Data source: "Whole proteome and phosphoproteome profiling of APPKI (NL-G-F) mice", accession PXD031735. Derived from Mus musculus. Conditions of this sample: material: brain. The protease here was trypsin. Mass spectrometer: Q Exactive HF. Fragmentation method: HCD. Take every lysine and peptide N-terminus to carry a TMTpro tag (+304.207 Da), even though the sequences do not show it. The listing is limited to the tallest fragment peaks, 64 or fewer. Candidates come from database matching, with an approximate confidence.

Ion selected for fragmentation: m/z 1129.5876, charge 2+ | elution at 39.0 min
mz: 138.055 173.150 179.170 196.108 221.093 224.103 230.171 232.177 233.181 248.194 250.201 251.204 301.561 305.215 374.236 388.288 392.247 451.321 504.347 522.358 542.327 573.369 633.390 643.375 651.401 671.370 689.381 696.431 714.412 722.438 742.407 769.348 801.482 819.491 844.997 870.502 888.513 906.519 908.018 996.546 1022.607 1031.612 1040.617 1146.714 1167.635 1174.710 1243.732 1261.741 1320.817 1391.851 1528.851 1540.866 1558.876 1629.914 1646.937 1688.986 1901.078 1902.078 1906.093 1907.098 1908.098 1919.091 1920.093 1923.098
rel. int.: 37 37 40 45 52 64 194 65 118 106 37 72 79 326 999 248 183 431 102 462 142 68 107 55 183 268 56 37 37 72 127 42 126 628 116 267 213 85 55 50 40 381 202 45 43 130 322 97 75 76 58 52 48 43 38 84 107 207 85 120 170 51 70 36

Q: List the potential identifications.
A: S[Phospho]PAEAKS[Phospho]PAEAK
Conf.: 0.99

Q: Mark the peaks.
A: 305.215 intact tag, 451.321 y1, 504.347 y2-18, 522.358 y2, 542.327 b3-98, 633.390 y3-18, 651.401 y3, 671.370 b4-98, 696.431 y8-98(2+), 722.438 y4, 742.407 b5-98, 769.348 b4, 801.482 y5-18, 819.491 y5, 844.997 y11-98(2+), 888.513 y6-98, 1174.710 b6-98, 1320.817 y7-98, 1391.851 y8-98, 1688.986 y11-98

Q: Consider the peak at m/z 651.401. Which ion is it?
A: m/z 651.401 is assigned as y3, that is, the last 3 residues (EAK), charge 1+.

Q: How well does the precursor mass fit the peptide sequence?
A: Theory gives m/z 1129.5862; the error is then +1.3 ppm.

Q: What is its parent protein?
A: Neurofilament heavy polypeptide (Nefh, P19246), residues 601 to 612.

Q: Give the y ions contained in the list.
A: y1, y2, y3, y4 and y5.